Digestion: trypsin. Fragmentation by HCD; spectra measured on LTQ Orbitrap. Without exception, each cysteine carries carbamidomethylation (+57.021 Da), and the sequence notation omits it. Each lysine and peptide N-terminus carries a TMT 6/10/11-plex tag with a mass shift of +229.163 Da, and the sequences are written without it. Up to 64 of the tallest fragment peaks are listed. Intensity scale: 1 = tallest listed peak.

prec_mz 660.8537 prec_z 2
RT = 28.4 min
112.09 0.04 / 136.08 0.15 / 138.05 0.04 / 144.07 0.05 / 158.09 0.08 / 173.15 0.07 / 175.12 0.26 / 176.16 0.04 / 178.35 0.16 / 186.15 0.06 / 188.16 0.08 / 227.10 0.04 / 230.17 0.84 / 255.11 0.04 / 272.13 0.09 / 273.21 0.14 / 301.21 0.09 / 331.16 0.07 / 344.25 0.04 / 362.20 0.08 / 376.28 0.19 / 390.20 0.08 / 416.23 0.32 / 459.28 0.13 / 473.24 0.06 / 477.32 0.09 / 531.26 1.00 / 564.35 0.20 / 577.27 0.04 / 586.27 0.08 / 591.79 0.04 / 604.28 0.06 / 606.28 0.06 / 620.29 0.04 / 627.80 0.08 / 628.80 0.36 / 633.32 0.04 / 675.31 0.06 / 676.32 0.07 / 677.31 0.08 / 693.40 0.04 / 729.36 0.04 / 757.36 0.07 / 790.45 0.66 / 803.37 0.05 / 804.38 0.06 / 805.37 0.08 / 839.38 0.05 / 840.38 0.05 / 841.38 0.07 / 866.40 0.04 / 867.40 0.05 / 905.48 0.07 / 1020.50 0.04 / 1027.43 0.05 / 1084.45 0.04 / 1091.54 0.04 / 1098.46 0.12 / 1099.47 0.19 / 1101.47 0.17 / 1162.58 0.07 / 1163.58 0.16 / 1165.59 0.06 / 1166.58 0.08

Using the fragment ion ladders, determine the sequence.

The precursor's neutral mass is 1319.693 Da, given m/z 660.8537 and charge 2+.

We read the y series from the C-terminus, starting from water plus a proton (19.018):
y1 376.28: +357.26 = K(+229.16)
y2 477.32: +101.04 = T
y3 564.35: +87.03 = S
y4 693.40: +129.05 = E
y5 790.45: +97.05 = P
y6 905.48: +115.03 = D
y7 1020.50: +115.02 = D
Last y ion to whole peptide (MH+): 300.20 = A with the terminal +229.16

b series, reading in from the N-terminus, initial value a proton (1.007):
b1 301.21: +300.20 = A with the terminal +229.16
b2 416.23: +115.02 = D
b3 531.26: +115.03 = D
b5 757.36: +226.10 = possibly E + P (order not shown)
The last b ion falls 545.33 short of MH+ minus water, which corresponds to a gap (residues unknown)

Sequence matched: ADDPESTK (theoretical mass 1319.697 Da).

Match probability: 99%
Labelled peaks:
intact tag	230.17
a1	273.21
b1	301.21
y1	376.28
b2	416.23
y2	477.32
b3	531.26
y3	564.35
y4	693.40
a5	729.36
b5	757.36
y5	790.45
y6	905.48
y7	1020.50